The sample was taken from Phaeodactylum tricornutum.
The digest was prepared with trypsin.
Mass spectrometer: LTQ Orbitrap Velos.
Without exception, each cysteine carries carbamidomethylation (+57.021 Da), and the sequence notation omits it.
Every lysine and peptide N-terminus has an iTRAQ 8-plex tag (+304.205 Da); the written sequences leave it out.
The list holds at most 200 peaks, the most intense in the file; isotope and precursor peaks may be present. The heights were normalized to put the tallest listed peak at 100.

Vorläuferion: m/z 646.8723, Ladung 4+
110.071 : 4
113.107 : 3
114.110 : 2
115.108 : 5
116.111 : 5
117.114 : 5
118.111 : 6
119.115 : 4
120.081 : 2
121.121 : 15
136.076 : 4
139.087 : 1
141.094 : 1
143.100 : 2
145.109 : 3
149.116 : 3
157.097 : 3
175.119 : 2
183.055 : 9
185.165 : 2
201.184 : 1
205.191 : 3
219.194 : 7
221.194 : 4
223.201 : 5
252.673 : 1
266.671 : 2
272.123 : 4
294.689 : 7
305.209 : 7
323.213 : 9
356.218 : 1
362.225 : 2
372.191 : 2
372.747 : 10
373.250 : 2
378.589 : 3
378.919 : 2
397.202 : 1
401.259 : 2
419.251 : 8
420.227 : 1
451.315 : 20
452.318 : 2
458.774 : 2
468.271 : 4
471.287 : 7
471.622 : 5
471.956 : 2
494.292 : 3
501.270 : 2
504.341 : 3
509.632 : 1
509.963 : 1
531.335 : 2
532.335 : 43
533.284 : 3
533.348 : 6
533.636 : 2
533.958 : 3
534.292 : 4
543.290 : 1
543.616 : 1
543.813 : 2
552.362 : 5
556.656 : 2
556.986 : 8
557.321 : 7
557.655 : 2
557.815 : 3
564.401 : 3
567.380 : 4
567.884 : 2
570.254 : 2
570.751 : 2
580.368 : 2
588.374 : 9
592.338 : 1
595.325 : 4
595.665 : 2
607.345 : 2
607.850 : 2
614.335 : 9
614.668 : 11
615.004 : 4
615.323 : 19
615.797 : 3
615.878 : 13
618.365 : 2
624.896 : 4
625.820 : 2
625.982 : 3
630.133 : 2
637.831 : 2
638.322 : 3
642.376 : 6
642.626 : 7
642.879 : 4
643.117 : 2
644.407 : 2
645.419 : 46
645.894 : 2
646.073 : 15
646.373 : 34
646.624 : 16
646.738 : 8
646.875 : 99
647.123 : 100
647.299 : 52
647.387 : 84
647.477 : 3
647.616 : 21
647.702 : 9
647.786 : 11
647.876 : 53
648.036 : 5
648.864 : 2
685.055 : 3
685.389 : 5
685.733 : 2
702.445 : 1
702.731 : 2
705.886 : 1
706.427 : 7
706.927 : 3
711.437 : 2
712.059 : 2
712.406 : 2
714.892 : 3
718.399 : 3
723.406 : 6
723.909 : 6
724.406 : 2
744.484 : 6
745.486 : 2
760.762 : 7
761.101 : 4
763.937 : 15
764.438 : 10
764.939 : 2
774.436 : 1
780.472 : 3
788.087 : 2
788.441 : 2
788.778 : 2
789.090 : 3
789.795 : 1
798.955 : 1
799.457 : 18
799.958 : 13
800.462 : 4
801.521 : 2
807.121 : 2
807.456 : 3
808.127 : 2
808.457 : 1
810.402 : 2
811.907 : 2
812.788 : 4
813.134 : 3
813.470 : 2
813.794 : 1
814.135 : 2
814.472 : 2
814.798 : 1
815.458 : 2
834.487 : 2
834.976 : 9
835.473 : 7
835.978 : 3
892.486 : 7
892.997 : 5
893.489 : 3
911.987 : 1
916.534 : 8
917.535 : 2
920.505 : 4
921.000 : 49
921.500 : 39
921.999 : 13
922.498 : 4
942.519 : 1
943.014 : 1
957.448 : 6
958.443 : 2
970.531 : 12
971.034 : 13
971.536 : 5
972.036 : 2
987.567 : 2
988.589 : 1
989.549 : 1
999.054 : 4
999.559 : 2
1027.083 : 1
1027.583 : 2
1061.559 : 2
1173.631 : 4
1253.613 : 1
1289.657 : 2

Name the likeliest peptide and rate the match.
1. GGILVGDAADYDKLHK (confident)

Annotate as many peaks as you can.
451.32 y1
588.37 y2
294.69 y2++
567.38 y4++
378.59 y4+++
624.90 y5++
706.43 y6++
471.29 y6+++
763.94 y7++
509.63 y7+++
799.46 y8++
834.98 y9++
556.99 y9+++
892.49 y10++
595.33 y10+++
921.00 y11++
614.34 y11+++
970.53 y12++
1027.08 y13++
685.06 y13+++
419.25 b2
532.34 b3
744.48 b5
916.53 b7
987.57 b8
1173.63 b10
942.52 b13++
999.05 b14++
712.06 b15+++
911.99 y11-H2O++
504.34 a3
642.38 parent-H2O++++
646.88 parent++++
157.10 internal VG
272.12 internal VGD
110.07 immonium H
136.08 immonium Y
305.21 tag ion
113.11 reporter
114.11 reporter
115.11 reporter
116.11 reporter
117.11 reporter
118.11 reporter
119.12 reporter
121.12 reporter
452.32 y1 iso1
471.62 y6+++ iso1
471.96 y6+++ iso2
509.96 y7+++ iso1
557.32 y9+++ iso1
557.66 y9+++ iso2
567.88 y4++ iso1
595.67 y10+++ iso1
614.67 y11+++ iso1
615.00 y11+++ iso2
642.63 parent-H2O++++ iso1
642.88 parent-H2O++++ iso2
647.12 parent++++ iso1
685.39 y13+++ iso1
706.93 y6++ iso1
745.49 b5 iso1
764.44 y7++ iso1
764.94 y7++ iso2
799.96 y8++ iso1
800.46 y8++ iso2
835.47 y9++ iso1
835.98 y9++ iso2
917.54 b7 iso1
921.50 y11++ iso1
922.00 y11++ iso2
922.50 y11++ iso3
943.01 b13++ iso1
971.03 y12++ iso1
971.54 y12++ iso2
972.04 y12++ iso3
999.56 b14++ iso1
1027.58 y13++ iso1